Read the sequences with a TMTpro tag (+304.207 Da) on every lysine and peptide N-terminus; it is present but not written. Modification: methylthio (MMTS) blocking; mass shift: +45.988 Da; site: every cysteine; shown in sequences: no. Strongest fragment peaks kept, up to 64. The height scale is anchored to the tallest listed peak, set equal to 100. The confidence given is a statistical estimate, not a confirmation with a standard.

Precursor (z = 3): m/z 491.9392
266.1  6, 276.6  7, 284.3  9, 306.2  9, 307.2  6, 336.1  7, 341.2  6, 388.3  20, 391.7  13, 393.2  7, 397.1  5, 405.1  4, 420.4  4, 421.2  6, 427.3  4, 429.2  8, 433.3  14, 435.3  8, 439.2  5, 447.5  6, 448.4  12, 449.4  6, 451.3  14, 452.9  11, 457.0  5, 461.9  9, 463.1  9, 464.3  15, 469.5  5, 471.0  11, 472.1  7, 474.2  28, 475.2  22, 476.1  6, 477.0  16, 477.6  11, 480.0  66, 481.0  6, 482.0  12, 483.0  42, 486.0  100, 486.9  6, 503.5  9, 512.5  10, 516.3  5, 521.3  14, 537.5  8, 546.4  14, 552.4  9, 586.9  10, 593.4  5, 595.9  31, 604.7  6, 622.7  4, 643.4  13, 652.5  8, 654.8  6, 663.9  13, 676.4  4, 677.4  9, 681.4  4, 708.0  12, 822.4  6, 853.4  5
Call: QACEIQK
Confidence in the match: moderate, 75%
Runners-up: none
Measured neutral mass: 1472.796 Da
Labelled peaks: 451.3 = y1 | 521.3 = y6++ | 433.3 = b1 | 391.7 = b4++ | 448.4 = b5++ | 503.5 = b6-H2O++ | 512.5 = b6++ or y6-H2O++

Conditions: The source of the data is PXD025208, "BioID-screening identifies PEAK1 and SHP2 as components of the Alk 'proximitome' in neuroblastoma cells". Source organism: Homo sapiens. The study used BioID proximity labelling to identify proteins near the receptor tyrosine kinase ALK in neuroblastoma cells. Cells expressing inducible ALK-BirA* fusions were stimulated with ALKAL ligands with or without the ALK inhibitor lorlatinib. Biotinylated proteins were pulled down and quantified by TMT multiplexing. Experimental condition: strain: neuroblastoma cell line expressing inducible ALK-BirA*; material: cells; extract: streptavidin pull-down of biotinylated proteins. Enzyme: trypsin. The instrument was Orbitrap Fusion Lumos, and the fragmentation method was CID. Fragment masses are of low resolution, good to about 0.5 m/z.